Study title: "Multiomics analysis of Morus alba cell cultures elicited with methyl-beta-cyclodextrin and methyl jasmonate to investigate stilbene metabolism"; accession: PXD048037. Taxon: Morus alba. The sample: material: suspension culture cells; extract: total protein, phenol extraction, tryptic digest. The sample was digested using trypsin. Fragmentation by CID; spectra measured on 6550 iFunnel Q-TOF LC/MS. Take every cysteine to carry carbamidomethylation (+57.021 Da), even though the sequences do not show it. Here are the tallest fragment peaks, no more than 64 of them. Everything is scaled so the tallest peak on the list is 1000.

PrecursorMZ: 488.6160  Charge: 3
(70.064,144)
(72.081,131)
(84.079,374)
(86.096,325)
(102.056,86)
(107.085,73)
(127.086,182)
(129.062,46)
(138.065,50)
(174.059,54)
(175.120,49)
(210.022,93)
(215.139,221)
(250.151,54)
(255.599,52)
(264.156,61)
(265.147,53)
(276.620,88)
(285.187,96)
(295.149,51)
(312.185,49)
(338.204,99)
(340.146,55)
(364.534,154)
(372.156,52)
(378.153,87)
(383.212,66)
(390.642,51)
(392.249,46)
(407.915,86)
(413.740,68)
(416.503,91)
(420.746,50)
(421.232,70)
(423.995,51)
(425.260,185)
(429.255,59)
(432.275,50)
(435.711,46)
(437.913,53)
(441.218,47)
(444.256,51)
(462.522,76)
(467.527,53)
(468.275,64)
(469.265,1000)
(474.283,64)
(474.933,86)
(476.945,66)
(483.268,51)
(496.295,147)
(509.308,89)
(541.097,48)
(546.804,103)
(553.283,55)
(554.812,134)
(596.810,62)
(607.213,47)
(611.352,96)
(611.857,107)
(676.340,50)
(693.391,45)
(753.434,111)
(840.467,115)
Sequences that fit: {"ELLK(carb)PSASVALHR": "good"}
Formula: C64H110N20O19
Calculated monoisotopic mass: 1462.8256 Da
Explained intensity: 50%
Bond coverage: 8 of 12
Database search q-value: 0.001
Assigned peaks: y9++ = 469.265, immonium L/I = 86.096, a2 = 215.139, y3 = 425.260, y4 = 496.295, immonium P = 70.064, y10++ = 554.812, immonium V = 72.081, y8 = 840.467, y7 = 753.434, y11++ M+1 = 611.857, b3-H2O = 338.204, y11++ = 611.352, b4-H2O = 509.308, a1 = 102.056, b7-NH3++ = 383.212, y2-NH3 = 295.149, y8++ = 420.746, y1 = 175.120, b6-H2O = 693.391